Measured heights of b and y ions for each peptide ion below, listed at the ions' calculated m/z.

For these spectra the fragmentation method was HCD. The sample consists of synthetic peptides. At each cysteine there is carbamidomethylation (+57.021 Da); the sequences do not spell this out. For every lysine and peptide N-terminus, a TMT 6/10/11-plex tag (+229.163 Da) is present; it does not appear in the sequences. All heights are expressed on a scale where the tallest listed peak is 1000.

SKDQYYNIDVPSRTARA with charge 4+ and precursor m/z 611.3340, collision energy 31
379.717 <20> [y7 2+], 395.247 <150> [b3 2+], 429.251 <1000> [y8 2+],
459.276 <20> [b4 2+], 540.808 <40> [b5 2+], 600.328 <20> [y11 2+],
622.340 <40> [b6 2+], 679.361 <50> [b7 2+], 735.903 <10> [b8 2+],
763.392 <70> [y13 2+], 793.417 <450> [b9 2+], 827.421 <30> [y14 2+]

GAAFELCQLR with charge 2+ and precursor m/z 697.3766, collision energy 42
175.119 <840> [y1], 287.192 <310> [b1], 288.203 <160> [y2],
358.229 <380> [b2], 416.262 <100> [y3], 429.266 <580> [b3],
576.334 <450> [b4], 689.376 <240> [y5], 705.377 <1000> [b5],
818.461 <320> [b6], 965.487 <60> [y7], 978.492 <80> [b7],
1036.524 <60> [y8], 1106.550 <40> [b8], 1107.562 <60> [y9]

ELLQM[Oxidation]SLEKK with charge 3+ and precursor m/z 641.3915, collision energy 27
359.213 <395> [b1], 367.270 <1000> [y2 2+], 376.276 <368> [y1],
431.792 <237> [y3 2+], 472.297 <263> [b2], 488.334 <263> [y4 2+],
531.850 <263> [y5 2+], 585.381 <290> [b3], 605.367 <316> [y6 2+],
669.397 <290> [y7 2+], 713.440 <145> [b4], 725.939 <197> [y8 2+],
773.949 <171> [b9 2+], 782.481 <316> [y9 2+], 862.576 <105> [y3],
947.507 <92> [b6]

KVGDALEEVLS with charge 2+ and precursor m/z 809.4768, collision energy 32
219.134 <30> [y2], 465.295 <50> [b5 2+], 521.837 <90> [b6 2+],
586.358 <240> [b7 2+], 587.428 <10> [b1], 650.879 <1000> [b8 2+],
700.414 <450> [b9 2+], 756.956 <90> [b10 2+], 858.545 <30> [b4],
929.582 <10> [b5], 1042.666 <20> [b6], 1171.709 <20> [b7],
1300.751 <40> [b8], 1399.820 <10> [b9]

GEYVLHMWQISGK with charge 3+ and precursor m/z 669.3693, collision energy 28
376.276 <68> [y1], 433.297 <247> [y2], 464.758 <685> [b6 2+],
474.279 <41> [y6 2+], 520.329 <658> [y3], 530.278 <589> [b7 2+],
608.329 <123> [y8 2+], 623.318 <356> [b8 2+], 633.413 <562> [y4],
664.871 <41> [y9 2+], 678.366 <96> [b4], 687.347 <1000> [b9 2+],
743.889 <452> [b10 2+], 761.472 <343> [y5], 787.405 <110> [b11 2+],
791.450 <356> [b5], 928.509 <123> [b6], 947.551 <343> [y6],
1059.549 <68> [b7], 1078.592 <96> [y7]

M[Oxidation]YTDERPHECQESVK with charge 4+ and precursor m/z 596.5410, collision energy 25
238.176 <23> [y2 2+], 281.692 <47> [y3 2+], 376.276 <651> [y1],
475.344 <395> [y2], 490.258 <47> [y6 2+], 500.259 <47> [y10 3+],
521.247 <47> [b6 2+], 522.229 <140> [b10 3+], 543.273 <814> [y11 3+],
554.779 <23> [y7 2+], 562.376 <628> [y3], 564.915 <349> [b11 3+],
607.929 <1000> [b12 3+], 636.940 <512> [b13 3+], 638.303 <163> [b8 2+],
669.963 <70> [b14 3+], 691.419 <279> [y4], 702.824 <93> [b9 2+],
756.344 <419> [b4], 782.840 <116> [b10 2+], 846.869 <140> [b11 2+],
911.390 <116> [b12 2+], 954.906 <70> [b13 2+]

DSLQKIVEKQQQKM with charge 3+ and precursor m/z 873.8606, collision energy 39
150.058 <70> [y1], 345.197 <1000> [b1], 432.229 <450> [b2],
507.316 <260> [y2], 515.818 <250> [b5 2+], 545.313 <260> [b3],
572.361 <160> [b6 2+], 621.895 <60> [b7 2+], 635.375 <240> [y3],
673.372 <270> [b4], 686.416 <110> [b8 2+], 689.400 <100> [y7 2+],
763.433 <150> [y4], 891.492 <100> [y5], 1030.630 <230> [b5],
1138.192 <80> [y13 2+], 1143.714 <150> [b6], 1242.782 <120> [b7],
1248.750 <90> [y6], 1371.825 <90> [b8], 1377.792 <80> [y7]